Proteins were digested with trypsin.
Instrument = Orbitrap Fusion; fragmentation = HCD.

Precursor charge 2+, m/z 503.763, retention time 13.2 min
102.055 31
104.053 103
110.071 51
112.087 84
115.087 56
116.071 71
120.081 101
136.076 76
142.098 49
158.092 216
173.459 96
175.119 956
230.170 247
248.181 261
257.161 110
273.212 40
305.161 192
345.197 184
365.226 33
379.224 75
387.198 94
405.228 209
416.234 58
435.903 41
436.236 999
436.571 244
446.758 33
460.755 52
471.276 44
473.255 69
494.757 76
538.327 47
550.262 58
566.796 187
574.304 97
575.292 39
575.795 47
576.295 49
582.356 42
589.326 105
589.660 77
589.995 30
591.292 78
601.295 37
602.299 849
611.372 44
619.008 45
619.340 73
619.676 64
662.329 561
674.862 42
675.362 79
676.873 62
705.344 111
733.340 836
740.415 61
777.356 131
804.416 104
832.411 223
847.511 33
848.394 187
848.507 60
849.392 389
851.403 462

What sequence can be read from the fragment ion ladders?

For the precursor at m/z 503.763 in charge state 2+, the neutral mass is 1005.511 Da.

y ladder (C-terminus first), start = water + proton (19.018):
y1 175.119: +156.101 = R
y3 405.228: +230.109 = a gap that may be E + T, or M + V (this step gives no order)
y 591.292: +186.064 = a gap that may be W, or A + D, or E + G (this step gives no order)
y 662.329: +71.037 = A
Gap from the last y ion to MH+: 344.19 = D with the terminal +229.16

Take a proton (1.007) as the start and read the b series from the N-terminus:
b1 345.197: +344.190 = D with the terminal +229.16
b2 416.234: +71.037 = A
b3 473.255: +57.021 = G
b4 602.299: +129.044 = E
b5 733.340: +131.041 = M
b6 832.411: +99.071 = V
Last b -> MH+ - H2O (whole peptide): 156.10 = R

Peptide matched to the spectrum: (tmt)-DAGEMVR, computed mass 1005.512 Da.

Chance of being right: 99%
Labelled peaks:
102.055	immonium E
104.053	immonium M
112.087	immonium R-NH3
158.092	y1-NH3
175.119	y1
230.170	tag ion
257.161	y2-NH3
345.197	b1
405.228	y3
416.234	b2
473.255	b3
494.757	prec-H2O^2
574.304	a4
591.292	y5
602.299	b4
662.329	y6
705.344	a5
733.340	b5
804.416	a6
832.411	b6